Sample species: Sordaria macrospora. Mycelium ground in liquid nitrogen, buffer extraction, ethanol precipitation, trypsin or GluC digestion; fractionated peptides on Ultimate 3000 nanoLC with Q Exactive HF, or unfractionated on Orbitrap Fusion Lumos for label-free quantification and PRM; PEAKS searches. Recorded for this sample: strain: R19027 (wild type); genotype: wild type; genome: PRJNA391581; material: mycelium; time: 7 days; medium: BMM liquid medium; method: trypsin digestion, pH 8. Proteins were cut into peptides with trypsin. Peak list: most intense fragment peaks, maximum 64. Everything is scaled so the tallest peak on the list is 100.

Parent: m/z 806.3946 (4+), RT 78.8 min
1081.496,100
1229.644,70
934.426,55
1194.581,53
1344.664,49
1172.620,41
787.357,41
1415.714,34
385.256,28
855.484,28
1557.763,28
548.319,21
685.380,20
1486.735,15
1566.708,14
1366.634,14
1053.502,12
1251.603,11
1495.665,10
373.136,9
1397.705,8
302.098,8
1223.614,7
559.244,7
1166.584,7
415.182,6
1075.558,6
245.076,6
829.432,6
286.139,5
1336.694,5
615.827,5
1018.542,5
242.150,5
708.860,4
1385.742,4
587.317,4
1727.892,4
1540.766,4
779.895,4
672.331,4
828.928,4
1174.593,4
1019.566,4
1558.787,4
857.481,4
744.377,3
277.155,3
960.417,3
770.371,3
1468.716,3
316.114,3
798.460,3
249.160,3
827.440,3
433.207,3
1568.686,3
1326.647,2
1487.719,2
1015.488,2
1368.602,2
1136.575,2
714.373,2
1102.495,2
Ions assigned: [(385.256, "y3 +PIR"), (548.319, "y4 +Y"), (685.380, "y5 +H"), (798.460, "y6 +L"), (855.484, "y7 +G"), (1018.542, "y8 +Y"), (1075.558, "y9 +G"), (1172.620, "y10 +P"), (1229.644, "y11 +G"), (1344.664, "y12 +N(deam)"), (1415.714, "y13 +A"), (1486.735, "y14 +A"), (1557.763, "y15 +A"), (828.928, "y16++ +V"), (1727.892, "y17 +A"), (559.244, "b5"), (672.331, "b6 +L"), (787.357, "b7 +D"), (934.426, "b8 +F"), (1081.496, "b9 +F"), (1194.581, "b10 +I"), (1251.603, "b11 +G"), (1366.634, "b12 +D"), (1495.665, "b13 +E"), (1566.708, "b14 +A"), (1540.766, "y15-NH3"), (1053.502, "a9"), (1166.584, "a10"), (242.150, "internal-AVA"), (245.076, "internal-ED"), (286.139, "internal-IGD"), (302.098, "internal-GDE"), (316.114, "internal-DEA"), (373.136, "internal-GDEA"), (415.182, "internal-IGDE"), (433.207, "internal-FIGD"), (829.432, "y16++ isotope")]
Possible sequences:
- RGTEDLDFFIGDEAVAAAN(deam)GPGYGLHYPIR: confident
PTMs: deamidation on N19
Elemental formula: C145H212N38O46
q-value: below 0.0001